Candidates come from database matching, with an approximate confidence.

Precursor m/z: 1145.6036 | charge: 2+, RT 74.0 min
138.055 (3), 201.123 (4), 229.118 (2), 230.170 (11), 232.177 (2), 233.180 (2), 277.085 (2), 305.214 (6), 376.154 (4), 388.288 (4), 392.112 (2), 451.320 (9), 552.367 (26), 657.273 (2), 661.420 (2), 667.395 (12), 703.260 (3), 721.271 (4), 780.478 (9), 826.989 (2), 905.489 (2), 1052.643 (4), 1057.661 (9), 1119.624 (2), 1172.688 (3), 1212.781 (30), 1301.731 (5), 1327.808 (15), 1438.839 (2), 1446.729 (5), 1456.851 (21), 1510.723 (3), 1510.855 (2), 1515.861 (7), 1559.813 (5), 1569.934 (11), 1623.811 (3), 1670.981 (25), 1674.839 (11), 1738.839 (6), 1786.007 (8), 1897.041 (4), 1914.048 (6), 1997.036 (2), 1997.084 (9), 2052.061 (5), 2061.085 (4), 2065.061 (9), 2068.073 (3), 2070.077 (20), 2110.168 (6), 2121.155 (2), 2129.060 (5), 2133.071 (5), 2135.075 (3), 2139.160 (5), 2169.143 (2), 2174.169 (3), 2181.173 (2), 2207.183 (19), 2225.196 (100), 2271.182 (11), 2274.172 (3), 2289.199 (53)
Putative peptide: DIM[Oxidation]EDTIEDK[TMTpro]LDTK[TMTpro], probability 0.99
Formula: C85[13C]14H166N18[15N]4O36S | Mass error: +0.9 ppm | Explained intensity: 41% | Backbone bonds with an ion: 12 of 13 | Protein match: Syntaxin-binding protein 1 (Stxbp1, P61765) | Measured neutral mass: 2289.193 Da | Order not shown by the fragments: D1-I2
Interpreted peaks:
y1	451.320
y2	552.367
y3	667.395
y4	780.478
y5	1212.781
y6	1327.808
y7	1456.851
y8	1569.934
y9	1670.981
y10	1786.007
b2	229.118
b3	376.154
b6	721.271
b10	1510.723
b11	1623.811
b12	1738.839
y7-18	1438.839
y9-18^2+	826.989
y11-18	1897.041
b6-64	657.273
b6-18	703.260
b10-64	1446.729
b11-64	1559.813
b12-64	1674.839
a2	201.123
int(M[Oxidation]ED)	392.112
int(DK[TMTpro]L)	661.420
intact tag	305.214

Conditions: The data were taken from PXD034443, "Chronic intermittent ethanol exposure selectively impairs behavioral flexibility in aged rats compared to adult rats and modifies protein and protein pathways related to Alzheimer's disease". Sample organism: Rattus norvegicus. Sample conditions: material: hippocampus; time: young adult (8 weeks old at start); tmt mix: ethanol gavage and water gavage rats; fraction: 9. Protease: trypsin. Instrument for these spectra: Q Exactive HF.